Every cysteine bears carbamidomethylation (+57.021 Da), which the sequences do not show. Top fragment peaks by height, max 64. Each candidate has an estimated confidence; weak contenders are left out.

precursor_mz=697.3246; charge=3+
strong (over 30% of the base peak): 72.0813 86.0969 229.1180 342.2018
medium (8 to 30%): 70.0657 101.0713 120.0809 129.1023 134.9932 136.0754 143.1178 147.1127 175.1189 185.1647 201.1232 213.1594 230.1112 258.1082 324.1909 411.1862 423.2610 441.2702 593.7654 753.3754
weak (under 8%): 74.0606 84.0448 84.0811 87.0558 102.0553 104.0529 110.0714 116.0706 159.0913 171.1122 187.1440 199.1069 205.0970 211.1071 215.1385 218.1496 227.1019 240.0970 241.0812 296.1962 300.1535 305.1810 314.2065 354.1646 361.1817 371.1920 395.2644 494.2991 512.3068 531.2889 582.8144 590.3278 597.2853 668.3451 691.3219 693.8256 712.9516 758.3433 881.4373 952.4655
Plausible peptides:
#1 QELGFESIGENSMHAVADR (very high)
Theoretical neutral mass: 2088.9535 Da; Precursor mass error: -0.7 ppm; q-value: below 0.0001; Taxon: Cryptococcus neoformans
Ion assignments: 175.12 y1+; 361.18 y3+; 531.29 y5+; 668.35 y6+; 593.77 y11++; 693.83 y13++; 758.34 y14++; 258.11 b2+; 371.19 b3+; 240.10 b2-H2O+; 241.08 b2-NH3+; 354.16 b3-NH3+; 411.19 b4-NH3+; 101.07 a1+; 230.11 a2+; 691.32 parent-H2O+++; 143.12 LG-CO internal; 171.11 LG internal; 201.12 SI internal; 205.10 GF internal; 300.15 ELG internal; 72.08 immonium V; 84.04 immonium E-H2O; 86.10 immonium L/I; 87.06 immonium N; 102.06 immonium E; 104.05 immonium M; 110.07 immonium H; 120.08 immonium F
Likely also present: EVIVAQGVYESAK, charge 2, m/z 696.87; its peaks: 147.11 y1+; 218.15 y2+; 229.12 b2+; 305.18 y3+; 342.20 b3+; 441.27 b4+; 512.31 b5+; 597.29 y5+; 753.38 y7+; 881.44 y8+; 952.47 y9+

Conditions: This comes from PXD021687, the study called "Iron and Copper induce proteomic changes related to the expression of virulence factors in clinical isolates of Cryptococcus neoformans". Organism of origin: Cryptococcus neoformans VNI. Sample conditions: strain: clinical isolate 2807 (VNI); material: cytoplasmic protein extract of yeast cells; medium: minimal medium. Enzyme: trypsin. What were the spectra measured on? Q Exactive HF.